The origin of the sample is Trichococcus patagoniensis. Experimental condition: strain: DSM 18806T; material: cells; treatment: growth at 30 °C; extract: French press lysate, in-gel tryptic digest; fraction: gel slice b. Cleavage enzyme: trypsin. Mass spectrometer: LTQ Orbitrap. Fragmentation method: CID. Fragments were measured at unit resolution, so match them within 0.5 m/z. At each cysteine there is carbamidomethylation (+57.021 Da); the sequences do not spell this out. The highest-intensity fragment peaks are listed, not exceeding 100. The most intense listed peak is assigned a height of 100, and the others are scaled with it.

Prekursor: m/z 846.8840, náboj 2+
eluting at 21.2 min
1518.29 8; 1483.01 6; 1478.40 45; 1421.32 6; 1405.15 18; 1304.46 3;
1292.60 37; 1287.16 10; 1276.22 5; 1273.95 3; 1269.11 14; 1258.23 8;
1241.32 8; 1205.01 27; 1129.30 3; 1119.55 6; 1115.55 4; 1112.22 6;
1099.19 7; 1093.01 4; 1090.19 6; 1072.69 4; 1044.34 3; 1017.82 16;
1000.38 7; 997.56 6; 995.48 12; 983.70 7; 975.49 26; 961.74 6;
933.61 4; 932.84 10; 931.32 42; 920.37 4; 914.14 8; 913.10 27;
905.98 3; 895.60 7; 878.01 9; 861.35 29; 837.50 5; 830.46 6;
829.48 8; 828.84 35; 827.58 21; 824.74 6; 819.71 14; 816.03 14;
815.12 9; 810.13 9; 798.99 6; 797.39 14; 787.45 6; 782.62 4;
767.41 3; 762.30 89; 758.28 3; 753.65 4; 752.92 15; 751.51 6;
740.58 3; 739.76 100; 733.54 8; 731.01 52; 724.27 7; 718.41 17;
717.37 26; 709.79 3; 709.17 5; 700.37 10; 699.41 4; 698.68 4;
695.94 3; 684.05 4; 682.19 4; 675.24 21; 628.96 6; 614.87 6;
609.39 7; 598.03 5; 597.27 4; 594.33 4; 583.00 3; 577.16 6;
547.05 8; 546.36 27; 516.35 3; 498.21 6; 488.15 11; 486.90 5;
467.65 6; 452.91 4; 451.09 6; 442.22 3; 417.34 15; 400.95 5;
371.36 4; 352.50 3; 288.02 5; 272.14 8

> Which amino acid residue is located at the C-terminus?
That is arginine (R).

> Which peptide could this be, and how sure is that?
TIGESDDNVSEEELR (confident)

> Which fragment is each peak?
739.76 is y13 2+ | 762.30 is y6 | 731.01 is y13-H2O 2+ | 1478.40 is y13 | 931.32 is b9 | 1292.60 is y11 | 861.35 is y7 | 546.36 is y4 | 975.49 is y8 | 675.24 is y5 | 417.34 is y3 | 488.15 is b5 | 700.37 is b7-H2O | 815.12 is b8-NH3 | 272.14 is b3 | 1000.38 is b10-H2O | 288.02 is y2

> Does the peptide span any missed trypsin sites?
No missed sites.

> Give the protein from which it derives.
CBS domain containing-hemolysin-like protein (C8U37_10130, A0A2T5IQU8), residues 172 to 186.

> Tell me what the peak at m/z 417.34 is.
m/z 417.34 is identified as y3, representing the last 3 residues (ELR), charge 1+.